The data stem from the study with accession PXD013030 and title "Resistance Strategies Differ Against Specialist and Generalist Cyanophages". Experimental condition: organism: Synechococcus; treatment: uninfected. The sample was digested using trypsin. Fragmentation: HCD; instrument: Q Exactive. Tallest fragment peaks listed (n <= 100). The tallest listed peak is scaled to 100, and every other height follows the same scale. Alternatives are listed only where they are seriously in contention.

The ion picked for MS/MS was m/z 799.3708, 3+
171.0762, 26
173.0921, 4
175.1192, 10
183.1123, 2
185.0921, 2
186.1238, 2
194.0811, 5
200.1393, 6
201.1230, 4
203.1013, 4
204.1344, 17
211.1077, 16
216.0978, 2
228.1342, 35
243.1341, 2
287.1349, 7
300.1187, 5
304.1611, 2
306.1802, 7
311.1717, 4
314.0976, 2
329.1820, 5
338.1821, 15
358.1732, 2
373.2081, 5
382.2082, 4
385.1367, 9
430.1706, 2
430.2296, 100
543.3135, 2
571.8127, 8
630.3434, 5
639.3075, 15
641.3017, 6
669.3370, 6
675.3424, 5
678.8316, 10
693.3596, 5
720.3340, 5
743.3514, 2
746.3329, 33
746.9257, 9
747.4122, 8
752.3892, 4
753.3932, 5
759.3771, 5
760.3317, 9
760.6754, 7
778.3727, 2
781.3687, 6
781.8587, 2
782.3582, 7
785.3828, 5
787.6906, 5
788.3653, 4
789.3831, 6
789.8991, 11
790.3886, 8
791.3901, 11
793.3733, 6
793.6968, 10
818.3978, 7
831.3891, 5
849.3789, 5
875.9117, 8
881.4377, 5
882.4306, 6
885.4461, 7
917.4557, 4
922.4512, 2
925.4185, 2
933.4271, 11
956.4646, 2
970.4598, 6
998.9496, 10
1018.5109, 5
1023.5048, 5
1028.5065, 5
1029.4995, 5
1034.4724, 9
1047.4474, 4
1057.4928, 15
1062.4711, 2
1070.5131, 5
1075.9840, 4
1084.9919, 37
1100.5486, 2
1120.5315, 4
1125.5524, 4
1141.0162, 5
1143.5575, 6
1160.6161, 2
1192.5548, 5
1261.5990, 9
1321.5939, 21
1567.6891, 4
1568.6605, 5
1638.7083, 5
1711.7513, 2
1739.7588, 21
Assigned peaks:
- 204.1344: y1 +K(cam)
- 430.2296: y3 +PE
- 543.3135: y4 +I
- 630.3434: y5 +S
- 922.4512: y7 +YE
- 818.3978: y14(2+)
- 875.9117: y15(2+) +D
- 933.4271: y16(2+) +D
- 998.9496: y17(2+) +M
- 1034.4724: y18(2+) +A
- 1084.9919: y19(2+) +T
- 228.1342: b2 +VQ
- 329.1820: b3 +T
- 186.1238: y1-H2O
- 1075.9840: y19-H2O(2+)
- 211.1077: b2-NH3
- 311.1717: b3-H2O
- 382.2082: b4-H2O
- 200.1393: a2
- 793.3733: prec-H2O(3+)
- 793.6968: prec-NH3(3+)
Putative peptide: VQTAMDDGATRQEAYESIPEK(cam), favoured, 75%